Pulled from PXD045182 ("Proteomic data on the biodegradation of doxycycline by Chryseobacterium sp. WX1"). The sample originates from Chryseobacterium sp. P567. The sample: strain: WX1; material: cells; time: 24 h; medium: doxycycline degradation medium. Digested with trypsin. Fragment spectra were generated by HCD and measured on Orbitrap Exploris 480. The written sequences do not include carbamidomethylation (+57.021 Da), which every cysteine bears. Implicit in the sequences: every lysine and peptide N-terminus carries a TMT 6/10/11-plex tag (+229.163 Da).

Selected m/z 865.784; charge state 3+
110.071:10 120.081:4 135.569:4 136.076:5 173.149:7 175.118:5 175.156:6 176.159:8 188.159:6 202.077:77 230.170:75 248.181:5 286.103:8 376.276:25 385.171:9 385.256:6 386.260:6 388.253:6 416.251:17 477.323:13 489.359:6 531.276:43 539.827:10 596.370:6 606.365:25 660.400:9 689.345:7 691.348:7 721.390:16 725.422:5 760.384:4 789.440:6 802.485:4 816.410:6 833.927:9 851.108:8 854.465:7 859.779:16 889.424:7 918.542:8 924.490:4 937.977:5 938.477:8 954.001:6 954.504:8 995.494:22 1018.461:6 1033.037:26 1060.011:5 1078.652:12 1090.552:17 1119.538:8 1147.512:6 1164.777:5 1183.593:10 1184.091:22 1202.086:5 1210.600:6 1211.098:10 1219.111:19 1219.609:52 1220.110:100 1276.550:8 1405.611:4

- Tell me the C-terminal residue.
  Residue: lysine (K).

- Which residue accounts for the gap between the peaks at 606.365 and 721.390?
  Between the peaks lies a gap of 115.025, matching aspartate (D), for which the residue mass is 115.027.

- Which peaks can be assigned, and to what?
  376.276,y1 +K
477.323,y2 +T
606.365,y3 +E
721.390,y4 +D
1078.652,y5 +K
539.827,y5(2+)
596.370,y6(2+) +I
660.400,y7(2+) +Q
789.440,y9(2+) +EE
954.001,y12(2+) +AEE
1033.037,y14(2+) +GT
1090.552,y15(2+) +D
416.251,b1 +W
531.276,b2 +D
689.345,b4 +GT
760.384,b5 +A
889.424,b6 +E
1018.461,b7 +E
1147.512,b8 +E
1276.550,b9 +E
937.977,b12(2+) +QIK
995.494,b13(2+) +D
1060.011,b14(2+) +E
388.253,a1
859.779,precursor-H2O(3+)
230.170,cleaved tag
938.477,b12(2+) 13C
954.504,y12(2+) 13C

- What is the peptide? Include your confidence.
  WDGTAEEEEQIKDETK
Confidence: almost certain

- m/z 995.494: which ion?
  Identity of m/z 995.494: b13(2+) - the first 13 residues (WDGTAEEEEQIKD), charge 2+.